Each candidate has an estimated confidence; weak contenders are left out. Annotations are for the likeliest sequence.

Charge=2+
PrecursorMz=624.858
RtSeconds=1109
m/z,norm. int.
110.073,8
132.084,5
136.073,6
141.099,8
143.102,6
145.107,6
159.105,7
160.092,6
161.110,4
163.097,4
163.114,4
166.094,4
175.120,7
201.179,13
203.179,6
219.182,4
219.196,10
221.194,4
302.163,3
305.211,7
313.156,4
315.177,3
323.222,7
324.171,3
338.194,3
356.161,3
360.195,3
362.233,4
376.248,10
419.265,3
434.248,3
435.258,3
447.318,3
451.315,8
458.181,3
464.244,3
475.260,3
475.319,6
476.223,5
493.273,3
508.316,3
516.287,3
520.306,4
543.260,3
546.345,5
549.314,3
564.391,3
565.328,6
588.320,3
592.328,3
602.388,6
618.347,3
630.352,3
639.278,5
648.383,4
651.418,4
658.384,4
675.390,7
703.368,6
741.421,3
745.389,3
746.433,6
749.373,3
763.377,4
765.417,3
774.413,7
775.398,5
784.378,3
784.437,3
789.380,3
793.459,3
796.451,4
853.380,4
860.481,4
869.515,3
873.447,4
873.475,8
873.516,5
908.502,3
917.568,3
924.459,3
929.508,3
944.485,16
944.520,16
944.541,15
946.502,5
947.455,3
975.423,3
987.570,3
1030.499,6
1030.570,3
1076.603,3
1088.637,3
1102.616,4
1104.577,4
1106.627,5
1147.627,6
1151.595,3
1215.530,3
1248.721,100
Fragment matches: 175.120 -> y(1), 305.211 -> cleaved tag, 376.248 -> b(1), 447.318 -> a(2), 475.319 -> b(2), 546.345 -> b(3), 675.390 -> b(4), 703.368 -> y(6), 746.433 -> b(5), 774.413 -> y(7), 873.475 -> y(8), 987.570 -> b(7), 1248.721 -> precursor
Call: (+304.21)-AVAEALQSR (good)
Molecular formula: C46[13C]7H93N16[15N]O17
Calculated monoisotopic mass: 1247.7141 Da
Share of listed intensity explained: 31%
Bonds covered: 7 of 8
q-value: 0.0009
Measured neutral mass: 1247.701 Da
Stretches of unproven order: L6-Q7

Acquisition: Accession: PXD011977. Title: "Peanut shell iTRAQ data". The specimen is from Arachis hypogaea. Conditions of this sample: run type: fraction series; material: shell; extract: high-pH reversed-phase peptide fraction; itraq channels: mixed treatment conditions. The proteins underwent trypsin digestion. Recorded on TripleTOF 5600.